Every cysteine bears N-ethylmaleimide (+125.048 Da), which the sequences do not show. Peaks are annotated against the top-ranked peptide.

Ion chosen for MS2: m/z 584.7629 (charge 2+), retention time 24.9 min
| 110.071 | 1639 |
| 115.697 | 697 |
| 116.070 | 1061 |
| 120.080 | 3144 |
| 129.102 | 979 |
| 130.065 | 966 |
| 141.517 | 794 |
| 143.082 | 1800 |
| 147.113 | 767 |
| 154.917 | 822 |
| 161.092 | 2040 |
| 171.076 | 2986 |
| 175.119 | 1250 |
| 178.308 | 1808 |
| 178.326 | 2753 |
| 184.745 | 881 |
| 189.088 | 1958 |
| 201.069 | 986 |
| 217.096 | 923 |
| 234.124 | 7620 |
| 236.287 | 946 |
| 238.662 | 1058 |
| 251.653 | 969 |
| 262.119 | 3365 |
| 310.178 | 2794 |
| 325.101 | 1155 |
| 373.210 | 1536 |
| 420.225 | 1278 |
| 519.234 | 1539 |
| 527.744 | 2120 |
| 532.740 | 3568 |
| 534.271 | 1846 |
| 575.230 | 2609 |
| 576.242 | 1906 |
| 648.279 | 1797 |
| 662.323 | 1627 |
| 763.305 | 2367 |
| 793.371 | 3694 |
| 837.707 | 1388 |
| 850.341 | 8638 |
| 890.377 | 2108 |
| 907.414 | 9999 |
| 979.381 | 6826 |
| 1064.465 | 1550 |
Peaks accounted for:
mz,ion
907.414,y7
234.124,a2
793.371,y6
262.119,b2
120.080,imm F
310.178,y2
527.744,y8 2+
890.377,y7-NH3
534.271,y4
110.071,imm H
662.323,y5
519.234,y8-NH3 2+
129.102,y1-H2O
147.113,y1
Suggested sequence: NFNMQSHYK - 99%
Mods: none
Molecular formula: C51H73N15O15S
Theoretical neutral mass: 1167.5131 Da
Precursor error: -1.6 ppm
Bonds covered: 7 of 8
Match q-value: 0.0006

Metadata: The study's record names Yarrowia lipolytica and Rhodotorula toruloides. Sample details: strain: IFO0880; material: cells; method: label-free data-dependent acquisition, Orbitrap Fusion Lumos. Protease used: trypsin. Fragmentation was done with HCD.